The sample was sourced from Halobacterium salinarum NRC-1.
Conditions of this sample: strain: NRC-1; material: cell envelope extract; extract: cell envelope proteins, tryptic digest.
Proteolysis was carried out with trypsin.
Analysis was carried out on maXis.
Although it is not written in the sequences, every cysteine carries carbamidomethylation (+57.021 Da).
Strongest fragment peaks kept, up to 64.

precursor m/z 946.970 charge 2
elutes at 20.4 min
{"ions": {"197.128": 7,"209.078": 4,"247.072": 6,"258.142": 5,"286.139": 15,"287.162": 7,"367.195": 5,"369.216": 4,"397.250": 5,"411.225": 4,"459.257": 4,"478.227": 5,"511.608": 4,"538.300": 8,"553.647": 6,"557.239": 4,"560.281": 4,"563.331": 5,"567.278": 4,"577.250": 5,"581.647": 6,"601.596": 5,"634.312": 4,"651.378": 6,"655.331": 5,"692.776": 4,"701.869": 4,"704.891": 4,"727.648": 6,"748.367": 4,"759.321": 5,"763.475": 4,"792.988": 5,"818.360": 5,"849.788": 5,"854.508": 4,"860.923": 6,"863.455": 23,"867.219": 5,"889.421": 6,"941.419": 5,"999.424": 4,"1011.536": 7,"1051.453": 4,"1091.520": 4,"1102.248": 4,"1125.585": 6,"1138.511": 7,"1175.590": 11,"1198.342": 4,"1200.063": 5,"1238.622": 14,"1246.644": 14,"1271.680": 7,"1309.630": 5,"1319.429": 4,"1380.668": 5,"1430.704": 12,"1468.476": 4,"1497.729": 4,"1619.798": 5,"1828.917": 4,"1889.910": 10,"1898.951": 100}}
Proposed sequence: GVEINAADM(+15.99)LPDLSYLR (prob. 0.90)
Formula: C82H133N21O28S
Backbone bonds with an ion: 7 of 16
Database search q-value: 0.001
Source protein: MATE efflux family protein (VNG_0727C, Q9HRF2)
Protein positions: 246-262
Fragment matches: y4 538.300, y5 651.378, y7 863.455, y10 1238.622, y11 1309.630, y12 1380.668, b3 286.139, b7 655.331, b6-NH3 567.278, a3 258.142